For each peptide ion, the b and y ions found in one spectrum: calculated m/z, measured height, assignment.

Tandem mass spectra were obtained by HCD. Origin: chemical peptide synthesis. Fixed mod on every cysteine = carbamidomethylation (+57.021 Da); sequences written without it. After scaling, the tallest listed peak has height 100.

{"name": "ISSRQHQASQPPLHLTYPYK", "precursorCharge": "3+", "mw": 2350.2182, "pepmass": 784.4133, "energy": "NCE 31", "masses": [147.113, 201.123, 310.176, 355.191, 407.229, 419.220, 444.257, 454.738, 461.245, 498.254, 562.284, 566.313, 570.292, 572.315, 610.810, 614.840, 671.340, 709.374, 715.879, 784.408, 784.424, 837.433, 840.950, 891.474, 908.470, 921.483, 973.006, 995.502, 1034.567, 1076.058, 1103.064, 1119.574, 1123.560, 1131.620, 1228.672, 1430.750], "heights": [9, 1, 3, 2, 18, 18, 1, 16, 1, 11, 28, 4, 4, 1, 5, 42, 3, 11, 3, 100, 100, 3, 5, 5, 4, 5, 7, 5, 2, 1, 4, 1, 24, 11, 28, 1], "annotation": ["y_1", "b_2", "y_2", "b_6^2", "y_3", "b_7^2", "b_4", "b_8^2", "y_7^2", "b_9^2", "b_10^2", "y_9^2", "y_4", "b_5", "b_11^2", "y_10^2", "y_5", "b_6", "b_13^2", "b_14^2", "y_6", "b_7", "b_15^2", "b_16^2", "b_8", "y_7", "b_17^2", "b_9", "y_8", "y_18^2", "b_19^2", "y_19^2", "b_10", "y_9", "y_10", "b_13"]}

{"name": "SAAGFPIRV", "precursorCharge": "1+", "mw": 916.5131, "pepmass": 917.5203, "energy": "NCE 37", "masses": [159.076, 287.135, 434.203, 484.324, 531.256, 800.441], "heights": [57, 100, 43, 54, 21, 19], "annotation": ["b_2", "b_4", "b_5", "y_4", "b_6", "b_8"]}

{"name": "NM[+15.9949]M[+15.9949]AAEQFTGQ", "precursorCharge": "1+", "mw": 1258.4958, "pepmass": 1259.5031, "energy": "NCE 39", "masses": [147.076, 204.098, 262.086, 305.146, 409.121, 480.158, 551.195, 680.238], "heights": [14, 12, 100, 6, 56, 33, 11, 3], "annotation": ["y_1", "y_2", "b_2", "y_3", "b_3", "b_4", "b_5", "b_6"]}

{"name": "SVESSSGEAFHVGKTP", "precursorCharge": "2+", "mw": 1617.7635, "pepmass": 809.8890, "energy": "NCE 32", "masses": [116.071, 187.108, 217.118, 316.150, 345.213, 402.235, 403.182, 490.214, 501.303, 608.801, 638.362, 652.318, 701.833, 716.839, 752.357, 763.310, 785.430, 834.348, 856.468, 981.416, 985.510, 1042.532, 1118.475, 1129.564, 1216.596, 1217.543, 1274.565, 1303.628, 1402.660, 1432.670], "heights": [28, 100, 34, 37, 3, 18, 12, 2, 9, 6, 22, 5, 3, 9, 25, 3, 8, 4, 10, 2, 5, 17, 20, 24, 27, 24, 3, 24, 6, 14], "annotation": ["y_1", "b_2", "y_2", "b_3", "y_3", "y_4", "b_4", "b_5", "y_5", "y_12^2", "y_6", "y_13^2", "b_14^2", "y_14^2", "b_15^2", "b_8", "y_7", "b_9", "y_8", "b_10", "y_9", "y_10", "b_11", "y_11", "y_12", "b_12", "b_13", "y_13", "b_14", "y_14"]}

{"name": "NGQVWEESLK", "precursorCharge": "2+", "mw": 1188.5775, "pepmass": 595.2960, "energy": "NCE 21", "masses": [147.113, 172.072, 260.197, 300.130, 347.229, 396.200, 399.199, 445.735, 476.271, 509.764, 538.275, 585.278, 605.314, 714.321, 791.393, 843.363, 890.462, 930.395, 1018.520, 1043.479, 1075.542], "heights": [6, 8, 3, 55, 7, 2, 38, 2, 11, 13, 8, 6, 24, 3, 100, 3, 70, 2, 6, 1, 3], "annotation": ["y_1", "b_2", "y_2", "b_3", "y_3", "y_6^2", "b_4", "y_7^2", "y_4", "y_8^2", "y_9^2", "b_5", "y_5", "b_6", "y_6", "b_7", "y_7", "b_8", "y_8", "b_9", "y_9"]}